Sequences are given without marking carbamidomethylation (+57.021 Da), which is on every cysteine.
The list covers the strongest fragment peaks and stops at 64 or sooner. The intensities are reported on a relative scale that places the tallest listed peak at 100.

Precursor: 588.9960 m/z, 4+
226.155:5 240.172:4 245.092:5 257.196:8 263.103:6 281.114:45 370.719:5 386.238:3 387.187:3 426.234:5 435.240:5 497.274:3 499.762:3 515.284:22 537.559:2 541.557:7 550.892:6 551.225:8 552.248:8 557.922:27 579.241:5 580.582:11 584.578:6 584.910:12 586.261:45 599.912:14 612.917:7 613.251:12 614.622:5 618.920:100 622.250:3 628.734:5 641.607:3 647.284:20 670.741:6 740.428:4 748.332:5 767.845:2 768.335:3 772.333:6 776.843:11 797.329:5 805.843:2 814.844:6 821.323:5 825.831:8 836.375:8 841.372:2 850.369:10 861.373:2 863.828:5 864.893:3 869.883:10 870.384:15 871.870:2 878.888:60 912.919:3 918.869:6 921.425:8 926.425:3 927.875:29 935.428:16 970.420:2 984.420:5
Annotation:
y14(2+)	797.329
y15(2+)	825.831
y15(3+)	550.892
b15(2+)	841.372
b16(2+)	869.883
b17(2+)	926.425
y14-H3PO4(2+)	748.332
y15-H3PO4(2+)	776.843
y18-H3PO4(2+)	970.420
b16-NH3(2+)	861.373
y15(3+) iso1	551.225
b16(2+) iso1	870.384
Possible identities:
- (+42.01)-LCQVCGAEGPEPHFGGIS(+79.97)CR	high, 90%
Modifications: acetylation on the N-terminus and phosphorylation on S18
Monoisotopic mass: 2351.9487 Da
Error: +2.6 ppm
Backbone bonds with an ion: 5 of 19
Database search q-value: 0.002
Protein's organism: Caenorhabditis elegans
Precursor neutral mass: 2351.955 Da
Residues whose order the peaks leave open: L1-C5, A7-G15, S18-R20

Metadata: The biological source of the sample is Caenorhabditis elegans. Conditions of this sample: material: whole animals, neuronal proteins labelled by TurboID; genotype: pan-neuronal pkc-1(A160E) gain of function; pan-neuronal TurboID; time: young adult; extract: streptavidin-enriched proteins, phosphopeptides. Peptides were produced with trypsin as the protease. Instrument: Q Exactive HF; fragmentation: HCD.